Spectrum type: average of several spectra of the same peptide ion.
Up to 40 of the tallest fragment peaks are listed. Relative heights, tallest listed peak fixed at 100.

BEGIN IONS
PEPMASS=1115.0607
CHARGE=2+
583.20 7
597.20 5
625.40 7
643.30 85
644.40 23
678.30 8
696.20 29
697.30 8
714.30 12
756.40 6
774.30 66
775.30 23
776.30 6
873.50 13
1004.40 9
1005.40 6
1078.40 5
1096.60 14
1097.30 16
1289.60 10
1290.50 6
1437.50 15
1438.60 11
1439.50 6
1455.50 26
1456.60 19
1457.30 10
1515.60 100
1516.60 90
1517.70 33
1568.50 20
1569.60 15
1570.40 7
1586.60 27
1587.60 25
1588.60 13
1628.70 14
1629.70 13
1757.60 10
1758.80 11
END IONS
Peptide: VTGTIELPEGVEMVMPGDNIK - probable
PTMs: none; Chemical formula: C96H161N23O33S2; Intensity explained: 86%; Cleavages seen: 9 of 20; Order not shown by the fragments: V1-I5, P8-E9, G10-V11, P16-K21
Marked peaks:
- b(6)-H2O, 583.20
- y(6)-H2O, 625.40
- y(6), 643.30
- y(6) iso1, 644.40
- b(7)-H2O, 696.20
- b(7)-H2O iso1, 697.30
- b(7), 714.30
- y(7)-H2O, 756.40
- y(7), 774.30
- y(7) iso1, 775.30
- y(8), 873.50
- y(9), 1004.40
- y(9) iso1, 1005.40
- b(11)-H2O, 1078.40
- b(11), 1096.60
- y(12), 1289.60
- y(12) iso1, 1290.50
- b(14)-H2O, 1437.50
- b(14)-H2O iso1, 1438.60
- b(14), 1455.50
- b(14) iso1, 1456.60
- y(14), 1515.60
- y(14) iso1, 1516.60
- b(15)-H2O, 1568.50
- b(15)-H2O iso1, 1569.60
- b(15), 1586.60
- b(15) iso1, 1587.60
- y(15), 1628.70
- y(15) iso1, 1629.70
- y(16), 1757.60

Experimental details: Taxonomy: Escherichia coli. Fragment ions were generated by CID. Fragment tolerance: 0.5 m/z.